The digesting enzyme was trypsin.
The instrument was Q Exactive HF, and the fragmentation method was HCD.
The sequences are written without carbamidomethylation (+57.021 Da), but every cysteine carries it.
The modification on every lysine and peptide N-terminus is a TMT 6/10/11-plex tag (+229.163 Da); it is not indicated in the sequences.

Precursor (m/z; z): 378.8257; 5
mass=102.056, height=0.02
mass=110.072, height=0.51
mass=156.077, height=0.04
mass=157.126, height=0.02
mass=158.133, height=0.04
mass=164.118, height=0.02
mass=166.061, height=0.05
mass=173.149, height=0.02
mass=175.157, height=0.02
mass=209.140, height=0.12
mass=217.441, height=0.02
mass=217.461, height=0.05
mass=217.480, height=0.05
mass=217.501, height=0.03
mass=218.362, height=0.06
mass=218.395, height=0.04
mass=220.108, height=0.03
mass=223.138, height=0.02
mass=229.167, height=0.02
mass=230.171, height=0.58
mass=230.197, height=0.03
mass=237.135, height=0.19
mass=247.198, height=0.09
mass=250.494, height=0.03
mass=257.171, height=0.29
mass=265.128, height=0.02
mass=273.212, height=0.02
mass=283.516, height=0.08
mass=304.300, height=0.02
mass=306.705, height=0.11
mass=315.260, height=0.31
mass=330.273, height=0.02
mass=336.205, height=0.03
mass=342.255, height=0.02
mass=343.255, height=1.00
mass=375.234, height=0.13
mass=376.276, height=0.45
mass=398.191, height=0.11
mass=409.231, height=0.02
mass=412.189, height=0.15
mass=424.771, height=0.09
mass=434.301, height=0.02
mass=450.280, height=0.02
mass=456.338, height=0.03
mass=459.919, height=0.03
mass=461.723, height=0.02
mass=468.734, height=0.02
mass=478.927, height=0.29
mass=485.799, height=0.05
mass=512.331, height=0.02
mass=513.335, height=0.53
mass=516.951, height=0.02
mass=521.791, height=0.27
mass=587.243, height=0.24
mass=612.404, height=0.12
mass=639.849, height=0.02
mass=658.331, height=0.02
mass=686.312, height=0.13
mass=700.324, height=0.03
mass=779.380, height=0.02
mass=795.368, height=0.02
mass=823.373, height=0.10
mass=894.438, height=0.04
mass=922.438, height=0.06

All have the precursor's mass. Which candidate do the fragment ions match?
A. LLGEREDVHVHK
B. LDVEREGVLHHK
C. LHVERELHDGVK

Option A: LLGEREDVHVHK.

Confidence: 99%
Labelled peaks:
immonium E	102.056
immonium H	110.072
VH-CO internal	209.140
tag ion	230.171
VH internal	237.135
y4³⁺	250.494
y2²⁺	257.171
y5³⁺	283.516
y3²⁺	306.705
a1	315.260
VHV internal	336.205
b1	343.255
y4²⁺	375.234
y1	376.276
y5²⁺	424.771
b2	456.338
y10³⁺	478.927
y2	513.335
b7²⁺	521.791
y3	612.404
b9²⁺	639.849